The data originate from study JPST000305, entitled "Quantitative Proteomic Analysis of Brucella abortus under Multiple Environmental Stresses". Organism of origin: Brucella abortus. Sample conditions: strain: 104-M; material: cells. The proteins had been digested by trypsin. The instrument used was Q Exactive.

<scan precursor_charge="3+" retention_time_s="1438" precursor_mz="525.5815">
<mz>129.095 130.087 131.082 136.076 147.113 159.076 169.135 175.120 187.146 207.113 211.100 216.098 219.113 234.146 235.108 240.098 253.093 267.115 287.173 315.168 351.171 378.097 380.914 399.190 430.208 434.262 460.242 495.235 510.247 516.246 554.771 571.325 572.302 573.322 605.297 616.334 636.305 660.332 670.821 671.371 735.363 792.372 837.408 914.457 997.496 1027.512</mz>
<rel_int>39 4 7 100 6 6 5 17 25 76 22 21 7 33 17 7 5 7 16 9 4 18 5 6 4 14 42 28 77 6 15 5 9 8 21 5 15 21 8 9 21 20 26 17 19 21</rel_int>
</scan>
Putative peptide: AYMTGHDEVHSLSK
Assignment confidence: 99%
Mods: none
Calculated mass: 1573.7195 Da
Share of listed intensity explained: 36%
Observed mass: 1573.723 Da
Stretches of unproven order: A1-Y2, G5-H6, D7-V9, S11-L12
Assignments: 136.076 imm Y, 207.113 a(2), 234.146 y(2), 605.297 y(11)^2, 914.457 y(8), 235.108 b(2), 554.771 y(10)^2, 434.262 y(4), 670.821 y(12)^2, 147.113 y(1), 571.325 y(5), 130.087 y(1)-17